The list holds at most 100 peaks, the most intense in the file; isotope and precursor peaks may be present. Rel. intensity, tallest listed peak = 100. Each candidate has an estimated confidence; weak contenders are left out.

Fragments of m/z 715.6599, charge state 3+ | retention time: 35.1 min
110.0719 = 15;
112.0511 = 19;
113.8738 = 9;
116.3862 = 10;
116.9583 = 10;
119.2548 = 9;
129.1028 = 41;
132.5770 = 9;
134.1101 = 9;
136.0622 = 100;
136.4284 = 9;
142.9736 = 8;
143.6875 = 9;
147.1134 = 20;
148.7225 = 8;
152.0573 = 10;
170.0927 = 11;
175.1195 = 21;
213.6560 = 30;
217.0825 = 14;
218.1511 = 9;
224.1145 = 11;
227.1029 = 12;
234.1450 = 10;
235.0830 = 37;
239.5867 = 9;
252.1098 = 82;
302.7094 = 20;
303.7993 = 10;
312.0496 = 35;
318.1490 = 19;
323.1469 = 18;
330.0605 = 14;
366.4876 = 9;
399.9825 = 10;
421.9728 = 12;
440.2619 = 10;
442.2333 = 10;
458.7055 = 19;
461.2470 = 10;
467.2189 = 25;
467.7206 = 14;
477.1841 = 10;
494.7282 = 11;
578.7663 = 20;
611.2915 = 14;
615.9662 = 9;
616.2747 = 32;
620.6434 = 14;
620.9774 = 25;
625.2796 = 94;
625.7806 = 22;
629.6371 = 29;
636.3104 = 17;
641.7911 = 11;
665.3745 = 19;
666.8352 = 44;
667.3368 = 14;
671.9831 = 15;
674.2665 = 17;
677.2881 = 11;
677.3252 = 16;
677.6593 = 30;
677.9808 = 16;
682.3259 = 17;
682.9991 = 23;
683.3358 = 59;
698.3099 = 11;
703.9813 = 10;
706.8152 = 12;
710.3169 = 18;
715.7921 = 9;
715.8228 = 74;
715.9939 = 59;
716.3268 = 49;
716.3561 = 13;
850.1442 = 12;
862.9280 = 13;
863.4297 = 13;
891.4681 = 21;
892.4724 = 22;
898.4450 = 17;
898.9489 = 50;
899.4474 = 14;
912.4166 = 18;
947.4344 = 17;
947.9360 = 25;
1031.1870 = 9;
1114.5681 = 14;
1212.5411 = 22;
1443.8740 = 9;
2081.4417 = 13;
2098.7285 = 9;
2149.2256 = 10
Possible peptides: {"NHAGGQRPDPGS[Phospho]PEGPAPPAR": 0.90}
Modifications: phosphorylation on S12; Formula: C86H134N31O32P; Precursor mass error: +1.4 ppm; Share of listed intensity explained: 25%; Protein's organism: Homo sapiens
Ions assigned:
110.0719: Imm-H
175.1195: y1+
224.1145: a2+
235.0830: b2-NH3+
252.1098: b2+
323.1469: b3+
440.2619: y4+
458.7055: b9-NH3++
467.2189: b9++
467.7206: b9++ isotope
578.7663: b12-H3PO4++
665.3745: y7+
682.9991: p-H3PO4+++
862.9280: y18-H3PO4++
863.4297: y18-H3PO4++ isotope
891.4681: y9+
892.4724: y9+ isotope
898.4450: y19-H3PO4++
947.4344: y19++
947.9360: y19++ isotope
1114.5681: y12-H3PO4+
1212.5411: y12+

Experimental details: This sample is of Homo sapiens origin. Experimental condition: material: brain tissue, hippocampal formation; clinical group: Alzheimer's disease (Braak stage III-IV); extract: Fe(III)-IMAC phosphopeptide enrichment. The sample was digested using trypsin. Instrument and fragmentation method: Q Exactive HF, HCD.